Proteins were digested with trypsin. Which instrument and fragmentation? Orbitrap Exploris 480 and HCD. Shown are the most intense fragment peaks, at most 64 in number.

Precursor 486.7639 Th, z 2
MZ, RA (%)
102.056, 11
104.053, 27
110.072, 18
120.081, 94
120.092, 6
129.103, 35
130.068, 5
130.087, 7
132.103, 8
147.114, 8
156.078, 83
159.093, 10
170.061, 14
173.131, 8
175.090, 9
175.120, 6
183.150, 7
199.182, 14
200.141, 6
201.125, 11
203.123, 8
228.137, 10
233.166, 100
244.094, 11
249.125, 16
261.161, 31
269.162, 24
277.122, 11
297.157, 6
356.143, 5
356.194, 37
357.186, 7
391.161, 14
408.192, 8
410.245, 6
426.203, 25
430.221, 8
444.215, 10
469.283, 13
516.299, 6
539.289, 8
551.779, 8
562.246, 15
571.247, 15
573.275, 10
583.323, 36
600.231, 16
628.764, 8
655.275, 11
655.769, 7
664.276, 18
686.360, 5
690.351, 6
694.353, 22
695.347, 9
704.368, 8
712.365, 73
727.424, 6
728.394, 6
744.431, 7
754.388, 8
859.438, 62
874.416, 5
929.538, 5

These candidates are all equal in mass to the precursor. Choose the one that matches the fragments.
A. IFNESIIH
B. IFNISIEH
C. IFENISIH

Answer C: IFENISIH. How many b and y ions does each candidate match? 8 for A, 5 for B and 10 for C.

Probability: 99%
Ions assigned: 233.166 a2, 120.081 imm F, 156.078 y1, 712.365 y6, 859.438 y7, 356.194 y3, 583.323 y5, 261.161 b2, 269.162 y2, 694.353 y6-H2O, 110.072 imm H, 249.125 int FE-CO, 391.161 int FEN, 469.283 y4, 244.094 int EN, 277.122 int FE, 201.125 int IS, 102.056 imm E, 228.137 int NI, 444.215 int ENIS, 695.347 y6-NH3, 173.131 int IS-CO, 430.221 y7^2, 704.368 b6, 200.141 int NI-CO, 686.360 b6-H2O